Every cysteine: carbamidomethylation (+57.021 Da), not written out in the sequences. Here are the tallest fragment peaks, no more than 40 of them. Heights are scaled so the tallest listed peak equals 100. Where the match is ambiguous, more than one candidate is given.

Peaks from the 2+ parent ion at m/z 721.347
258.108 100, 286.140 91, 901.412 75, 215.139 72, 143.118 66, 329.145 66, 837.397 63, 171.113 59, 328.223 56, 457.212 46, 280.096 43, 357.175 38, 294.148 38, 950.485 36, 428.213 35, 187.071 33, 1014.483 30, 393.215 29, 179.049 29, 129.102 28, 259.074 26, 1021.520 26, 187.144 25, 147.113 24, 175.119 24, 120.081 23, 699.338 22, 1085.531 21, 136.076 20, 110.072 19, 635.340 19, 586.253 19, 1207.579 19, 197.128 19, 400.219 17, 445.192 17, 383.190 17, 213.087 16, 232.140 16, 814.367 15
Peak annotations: y1 +K 147.113 | y2 +M[+15.9949] 294.148 | y3 +Y 457.212 | y4 +E 586.253 | y5 +L 699.338 | y6 +D 814.367 | y8 +IS 1014.483 | b2 +VA 171.113 | b3 +D 286.140 | b4 +A 357.175 | b5 +A 428.213 | y1-H2O 129.102 | y3-CH4SO 393.215 | y5-CH4SO 635.340 | y7-CH4SO 837.397 | y8-CH4SO 950.485 | y9-CH4SO 1021.520 | y11-CH4SO 1207.579 | a2 143.118 | a5 400.219 | AD internal 187.071 | ADA internal 258.108 | ADAA internal 329.145 | SDLE internal 445.192 | immonium Y 136.076
Match: VADAAISDLEYM[+15.9949]K
Chance of being right: 99%
PTMs: oxidation on M12
Chemical formula: C62H100N14O23S
Monoisotopic mass: 1440.6806 Da
Matched intensity: 67%
Bond coverage: 10 of 12
Measured neutral mass: 1440.679 Da

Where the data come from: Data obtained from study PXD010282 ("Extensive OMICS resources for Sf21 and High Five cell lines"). The study's record names Spodoptera frugiperda and Trichoplusia ni. The sample: strain: Sf21; material: cells; extract: tryptic peptides, high pH reversed-phase prefractionated; method: MaxQuant Andromeda peak list, HCD FTMS. The digestion used trypsin. Peaks come from MaxQuant's processed lists, in which most multiply charged fragments are given as 1+.